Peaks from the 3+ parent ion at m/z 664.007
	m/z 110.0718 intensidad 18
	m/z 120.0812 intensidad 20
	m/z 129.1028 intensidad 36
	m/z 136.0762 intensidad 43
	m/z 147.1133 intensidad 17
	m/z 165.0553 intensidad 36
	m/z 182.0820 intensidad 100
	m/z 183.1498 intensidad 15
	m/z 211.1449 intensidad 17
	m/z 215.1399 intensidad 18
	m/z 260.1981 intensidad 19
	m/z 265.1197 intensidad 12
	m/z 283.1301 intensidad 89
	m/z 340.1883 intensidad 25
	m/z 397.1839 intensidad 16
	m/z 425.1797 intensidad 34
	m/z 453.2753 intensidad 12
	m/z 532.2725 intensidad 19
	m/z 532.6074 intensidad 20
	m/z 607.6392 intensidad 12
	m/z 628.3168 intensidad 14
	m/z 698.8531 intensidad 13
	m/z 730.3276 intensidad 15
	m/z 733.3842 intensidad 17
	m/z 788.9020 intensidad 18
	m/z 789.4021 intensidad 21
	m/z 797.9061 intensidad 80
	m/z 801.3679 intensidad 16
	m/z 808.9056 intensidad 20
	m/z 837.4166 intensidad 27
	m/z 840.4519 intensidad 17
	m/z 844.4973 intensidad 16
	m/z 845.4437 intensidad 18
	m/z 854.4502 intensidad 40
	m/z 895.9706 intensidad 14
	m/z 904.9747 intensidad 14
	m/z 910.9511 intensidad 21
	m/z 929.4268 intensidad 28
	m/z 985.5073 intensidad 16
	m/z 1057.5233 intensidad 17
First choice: GTEHPHAAQKPTPLELTY (very high, 99%)
Elemental formula: C89H136N24O28
Monoisotopic mass: 1988.9956 Da
Matched intensity: 70%
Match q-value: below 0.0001
Source protein: Large ribosomal subunit protein uL13 (rplM, Q728T4)
Location: 127-144
Protein's organism: Nitratidesulfovibrio vulgaris
Precursor neutral mass: 1988.999 Da
Order taken from the database: G1-H4, P5-A7, P11-T12, P13-L14
Peak assignments:
m/z 182.0820: y1
m/z 283.1301: y2
m/z 797.9061: b15^2
m/z 136.0762: immonium Y
m/z 854.4502: b16^2
m/z 425.1797: b4
m/z 929.4268: b9
m/z 340.1883: internal PLE
m/z 789.4021: b15-H2O^2 iso1
m/z 788.9020: b15-H2O^2
m/z 845.4437: b16-H2O^2
m/z 110.0718: immonium H
m/z 215.1399: internal LT
m/z 211.1449: internal PL
m/z 1057.5233: b10
m/z 733.3842: b14^2
m/z 397.1839: a4
m/z 801.3679: b8
m/z 183.1498: internal PL-CO
m/z 730.3276: b7
m/z 628.3168: b12^2
m/z 895.9706: b17-H2O^2
m/z 904.9747: b17^2
m/z 265.1197: y2-H2O
m/z 453.2753: internal PLEL

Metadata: The study's record names Nitratidesulfovibrio vulgaris str. Hildenborough and Methanococcus maripaludis S2. The sample: material: whole cells; medium: CCMA medium, anaerobic, 37 °C; time: stationary phase. Peptides were generated by digestion with trypsin. MS/MS on Orbitrap Exploris 480, fragmentation by HCD.